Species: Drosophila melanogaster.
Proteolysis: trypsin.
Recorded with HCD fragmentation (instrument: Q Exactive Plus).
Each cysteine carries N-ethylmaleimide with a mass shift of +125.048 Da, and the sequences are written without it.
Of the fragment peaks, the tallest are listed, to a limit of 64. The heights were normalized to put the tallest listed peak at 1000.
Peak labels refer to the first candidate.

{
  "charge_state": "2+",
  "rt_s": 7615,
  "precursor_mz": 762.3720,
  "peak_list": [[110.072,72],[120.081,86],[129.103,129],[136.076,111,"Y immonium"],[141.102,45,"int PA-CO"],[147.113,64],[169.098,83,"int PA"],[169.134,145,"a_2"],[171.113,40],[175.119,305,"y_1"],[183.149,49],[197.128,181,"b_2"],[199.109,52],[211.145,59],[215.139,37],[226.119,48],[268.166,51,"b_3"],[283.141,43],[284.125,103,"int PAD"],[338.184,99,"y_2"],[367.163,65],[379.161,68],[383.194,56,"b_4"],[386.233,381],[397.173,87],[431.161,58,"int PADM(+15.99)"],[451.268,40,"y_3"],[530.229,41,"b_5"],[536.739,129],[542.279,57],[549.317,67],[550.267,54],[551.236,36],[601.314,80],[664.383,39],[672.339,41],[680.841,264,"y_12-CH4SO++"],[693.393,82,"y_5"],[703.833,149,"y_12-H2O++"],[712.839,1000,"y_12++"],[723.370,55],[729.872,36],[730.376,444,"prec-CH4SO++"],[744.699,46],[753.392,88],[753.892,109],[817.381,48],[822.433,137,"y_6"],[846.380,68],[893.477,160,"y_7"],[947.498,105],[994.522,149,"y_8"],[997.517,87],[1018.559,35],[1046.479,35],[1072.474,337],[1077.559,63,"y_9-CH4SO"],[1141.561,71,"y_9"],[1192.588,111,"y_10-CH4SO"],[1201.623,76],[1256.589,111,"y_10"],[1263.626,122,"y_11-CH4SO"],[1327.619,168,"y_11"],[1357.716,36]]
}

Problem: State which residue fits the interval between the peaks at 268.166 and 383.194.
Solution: Observed difference: 115.028. Matching residue: aspartate (D). Residue mass: 115.027.

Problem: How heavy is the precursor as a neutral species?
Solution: Evaluating 2 × (m/z − 1.00728) gives 1522.729 Da.

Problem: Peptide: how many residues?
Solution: Peptide length = 13 residues.

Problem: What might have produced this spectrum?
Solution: {"VPADM(+15.99)TAEELIYR": "almost certain, 99%"}

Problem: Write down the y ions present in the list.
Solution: y1, y2, y3, y5, y6, y7, y8, y9, y10, y11 and y12.

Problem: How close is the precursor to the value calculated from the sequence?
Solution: Calculation gives m/z 762.3741, hence an error of -2.8 ppm.